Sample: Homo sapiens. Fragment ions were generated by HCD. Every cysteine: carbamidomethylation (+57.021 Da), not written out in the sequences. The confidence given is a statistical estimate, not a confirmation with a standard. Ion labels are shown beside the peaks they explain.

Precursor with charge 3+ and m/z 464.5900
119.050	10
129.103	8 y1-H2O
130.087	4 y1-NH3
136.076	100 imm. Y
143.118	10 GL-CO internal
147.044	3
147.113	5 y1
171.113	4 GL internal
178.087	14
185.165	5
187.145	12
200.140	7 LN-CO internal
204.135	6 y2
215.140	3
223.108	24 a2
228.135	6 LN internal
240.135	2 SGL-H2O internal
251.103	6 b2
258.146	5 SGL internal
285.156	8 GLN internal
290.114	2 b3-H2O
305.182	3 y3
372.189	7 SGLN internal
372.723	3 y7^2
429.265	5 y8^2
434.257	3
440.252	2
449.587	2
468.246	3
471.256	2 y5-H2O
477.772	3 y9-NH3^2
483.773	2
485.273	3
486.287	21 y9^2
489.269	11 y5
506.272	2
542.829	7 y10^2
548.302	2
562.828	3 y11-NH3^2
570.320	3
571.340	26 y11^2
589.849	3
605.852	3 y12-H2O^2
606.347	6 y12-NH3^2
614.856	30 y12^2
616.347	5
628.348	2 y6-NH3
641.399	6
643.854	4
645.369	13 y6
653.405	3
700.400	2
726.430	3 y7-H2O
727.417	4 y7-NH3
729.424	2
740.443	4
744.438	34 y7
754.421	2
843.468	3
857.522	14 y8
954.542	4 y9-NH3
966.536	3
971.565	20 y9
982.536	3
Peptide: YSGLNIVRPSTGK
Estimated confidence: 90%
Chemical formula: C61H102N18O19 | Calculated monoisotopic mass: 1390.7569 Da | Share of listed intensity explained: 79% | Protein: UBX domain-containing protein 2B (UBXN2B, Q14CS0) | Order not shown by the fragments: P9-S10